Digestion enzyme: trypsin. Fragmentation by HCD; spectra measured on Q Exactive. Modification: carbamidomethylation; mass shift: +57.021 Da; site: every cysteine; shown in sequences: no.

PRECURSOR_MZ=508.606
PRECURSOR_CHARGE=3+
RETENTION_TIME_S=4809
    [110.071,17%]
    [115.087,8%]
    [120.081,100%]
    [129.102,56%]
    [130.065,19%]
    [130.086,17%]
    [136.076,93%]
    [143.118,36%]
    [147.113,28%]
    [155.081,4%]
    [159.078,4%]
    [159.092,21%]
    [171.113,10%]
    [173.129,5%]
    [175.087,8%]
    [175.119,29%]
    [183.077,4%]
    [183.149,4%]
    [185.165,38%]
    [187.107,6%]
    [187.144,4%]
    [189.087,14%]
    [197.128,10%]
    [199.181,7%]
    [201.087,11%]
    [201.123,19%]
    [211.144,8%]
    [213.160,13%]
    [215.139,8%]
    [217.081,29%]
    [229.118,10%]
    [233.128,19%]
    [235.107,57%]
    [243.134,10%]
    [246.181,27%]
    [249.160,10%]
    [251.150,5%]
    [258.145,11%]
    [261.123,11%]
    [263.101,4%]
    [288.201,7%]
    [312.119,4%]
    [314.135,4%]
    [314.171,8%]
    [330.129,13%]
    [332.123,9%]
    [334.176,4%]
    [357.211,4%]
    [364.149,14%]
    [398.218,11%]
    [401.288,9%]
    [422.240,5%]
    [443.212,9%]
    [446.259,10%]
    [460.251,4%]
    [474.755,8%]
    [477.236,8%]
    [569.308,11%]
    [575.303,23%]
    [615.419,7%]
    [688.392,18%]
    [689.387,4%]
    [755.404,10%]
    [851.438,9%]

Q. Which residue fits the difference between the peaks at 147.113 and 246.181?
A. That is a gap of 99.068, so it matches valine (V) (residue mass 99.068).

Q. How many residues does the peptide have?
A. A total of 13 residues.

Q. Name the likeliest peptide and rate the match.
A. LVSEFPYIEAEVK [99%]

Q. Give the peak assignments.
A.
* 120.081 = Imm-F
* 129.102 = y1-18
* 130.086 = y1-17
* 136.076 = Imm-Y
* 147.113 = y1
* 185.165 = a2
* 213.160 = b2
* 246.181 = y2
* 312.119 = internal-EAE-18
* 314.171 = internal-IEA
* 330.129 = internal-EAE
* 357.211 = y3-18
* 364.149 = internal-SEF
* 443.212 = internal-IEAE
* 446.259 = y4
* 474.755 = y8^2
* 477.236 = internal-YIEA
* 575.303 = y5
* 688.392 = y6

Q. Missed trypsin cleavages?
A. Missed cleavages: none.

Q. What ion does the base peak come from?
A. The ion observed at m/z 120.081 is Imm-F. It represents the immonium ion of phenylalanine.

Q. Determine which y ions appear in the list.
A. y1, y2, y4, y5, y6 and y8.

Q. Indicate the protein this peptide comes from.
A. Glycerol-3-phosphate dehydrogenase, mitochondrial (GPD2, P43304), residues 526 to 538.